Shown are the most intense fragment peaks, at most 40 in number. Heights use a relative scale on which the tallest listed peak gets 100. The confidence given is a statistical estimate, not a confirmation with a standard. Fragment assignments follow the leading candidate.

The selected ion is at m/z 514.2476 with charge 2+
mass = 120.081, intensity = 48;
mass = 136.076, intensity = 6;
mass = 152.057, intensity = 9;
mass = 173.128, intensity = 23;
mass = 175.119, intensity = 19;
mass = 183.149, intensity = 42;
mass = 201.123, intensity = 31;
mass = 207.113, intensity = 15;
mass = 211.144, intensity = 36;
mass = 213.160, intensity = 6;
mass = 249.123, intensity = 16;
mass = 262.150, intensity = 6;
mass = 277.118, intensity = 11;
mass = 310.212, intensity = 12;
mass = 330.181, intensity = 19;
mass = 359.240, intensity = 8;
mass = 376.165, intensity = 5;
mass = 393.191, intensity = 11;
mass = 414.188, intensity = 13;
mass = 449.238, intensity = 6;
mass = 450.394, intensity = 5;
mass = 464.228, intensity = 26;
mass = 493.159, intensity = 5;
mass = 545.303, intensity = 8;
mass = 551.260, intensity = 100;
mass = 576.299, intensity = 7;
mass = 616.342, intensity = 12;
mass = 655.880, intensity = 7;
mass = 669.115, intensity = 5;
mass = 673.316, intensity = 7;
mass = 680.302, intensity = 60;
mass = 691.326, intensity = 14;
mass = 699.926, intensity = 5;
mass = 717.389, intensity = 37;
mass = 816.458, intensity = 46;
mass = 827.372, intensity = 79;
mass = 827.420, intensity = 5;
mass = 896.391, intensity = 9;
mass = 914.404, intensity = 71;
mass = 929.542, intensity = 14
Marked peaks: 175.119 y1 +R; 262.150 y2 +S; 393.191 y3 +M; 464.228 y4 +A; 551.260 y5 +S; 680.302 y6 +E; 827.372 y7 +F; 414.188 y7(2+); 914.404 y8 +S; 201.123 b2 +LS; 376.165 y3-NH3; 896.391 y8-H2O; 330.181 b3-H2O; 173.128 a2; 249.123 FE-CO internal; 277.118 FE internal; 120.081 immonium F
Proposed sequence: LSFESAMSR
How sure: 99%
Modifications: none | Monoisotopic mass: 1026.4804 Da | Precursor error: +0.2 ppm | Intensity explained: 63% | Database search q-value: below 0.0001 | From protein: aspartate carbamoyltransferase (CHLRE_02g079700v5, A0A2K3E0J4)

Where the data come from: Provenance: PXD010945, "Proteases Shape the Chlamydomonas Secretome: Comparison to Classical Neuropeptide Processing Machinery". Origin (species): Chlamydomonas reinhardtii. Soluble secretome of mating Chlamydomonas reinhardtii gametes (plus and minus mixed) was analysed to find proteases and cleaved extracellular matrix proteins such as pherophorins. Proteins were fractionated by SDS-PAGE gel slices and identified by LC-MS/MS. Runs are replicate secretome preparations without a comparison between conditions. Conditions of this sample: material: soluble secretome of mating gametes; extract: SDS-PAGE gel slice, tryptic digest. For digestion, trypsin was used. Instrument of acquisition: Orbitrap Fusion.